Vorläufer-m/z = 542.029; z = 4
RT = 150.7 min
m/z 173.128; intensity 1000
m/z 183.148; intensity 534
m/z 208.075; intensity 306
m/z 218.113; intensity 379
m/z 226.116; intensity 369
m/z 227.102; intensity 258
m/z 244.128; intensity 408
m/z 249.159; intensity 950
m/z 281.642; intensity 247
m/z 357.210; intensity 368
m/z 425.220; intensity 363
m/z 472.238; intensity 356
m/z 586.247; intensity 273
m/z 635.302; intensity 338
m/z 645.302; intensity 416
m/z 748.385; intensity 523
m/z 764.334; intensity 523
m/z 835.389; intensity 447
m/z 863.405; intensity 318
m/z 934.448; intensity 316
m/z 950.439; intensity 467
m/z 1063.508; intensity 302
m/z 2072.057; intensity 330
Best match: LYDKIDPEKLSVDSHFMK
Confidence in the match: 90%
Close rivals: nothing close
Calculated monoisotopic mass: 2164.0874 Da; Intensity explained: 45%; Stretches of unproven order: L1-D6, P7-K9, D13-S14, F16-K18
Fragment assignments: a2 (249.16) | y4²⁺ (281.64) | internal DKI (357.21) | y3 (425.22) | internal DKID (472.24) | b6 (748.39) | y6 (764.33) | y7 (863.41) | y8 (950.44) | y9 (1063.51)

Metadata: The study's record names Macaca mulatta and Rattus norvegicus. Recorded for this sample: material: dorsolateral prefrontal cortex; time: 28.6 years of age; age group: aged; extract: heat-stable fraction, total lysate (unenriched). Digestion protease: trypsin. Mass spectrometer used: Q Exactive.